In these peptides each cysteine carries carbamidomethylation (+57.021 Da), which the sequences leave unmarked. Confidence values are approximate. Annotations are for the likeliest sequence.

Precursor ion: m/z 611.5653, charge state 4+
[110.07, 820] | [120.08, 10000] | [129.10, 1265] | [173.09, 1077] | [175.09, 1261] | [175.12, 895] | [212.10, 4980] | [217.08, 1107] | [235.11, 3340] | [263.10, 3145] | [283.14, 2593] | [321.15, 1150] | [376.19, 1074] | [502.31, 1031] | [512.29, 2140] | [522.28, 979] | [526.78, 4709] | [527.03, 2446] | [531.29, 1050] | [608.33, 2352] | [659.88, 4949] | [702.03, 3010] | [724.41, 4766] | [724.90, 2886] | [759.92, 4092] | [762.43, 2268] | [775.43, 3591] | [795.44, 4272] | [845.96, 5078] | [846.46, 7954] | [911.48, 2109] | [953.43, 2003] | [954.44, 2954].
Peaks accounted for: 175.12 y1 +R, 512.29 y4 +HSI, 762.43 y6 +HL, 502.31 y8(2+) +KL, 659.88 y11(2+) +VTD, 724.41 y12(2+) +E, 759.92 y13(2+) +A, 795.44 y14(2+) +A, 845.96 y15(2+) +T, 911.48 y16(2+) +M, 702.03 y19(3+) +PNA, 526.78 y19(4+), 110.07 immonium H, 527.03 y19(4+) M+1, 846.46 y15(2+) M+1
Possible peptides:
1) [Gln->pyro-Glu]-QDLPNAMTAAEVTDKLHLHSIR - secure, 99%
PTMs: cyclisation to pyroglutamate on the N-terminus
Formula: C105H171N31O34S
Monoisotopic mass: 2442.2325 Da
Bond coverage: 11 of 21
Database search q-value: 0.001
Organism: Toxoplasma gondii
Precursor neutral mass: 2442.232 Da

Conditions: The sample under study is from Toxoplasma gondii RH. Sample conditions: strain: RH Δku80 TATi; material: tachyzoites; treatment: biotin; dose: 150 µM; time: 24 h; medium: ED1 medium in human foreskin fibroblasts; extract: streptavidin pulldown. Protein cleavage by trypsin. Tandem mass spectra were obtained on Q Exactive.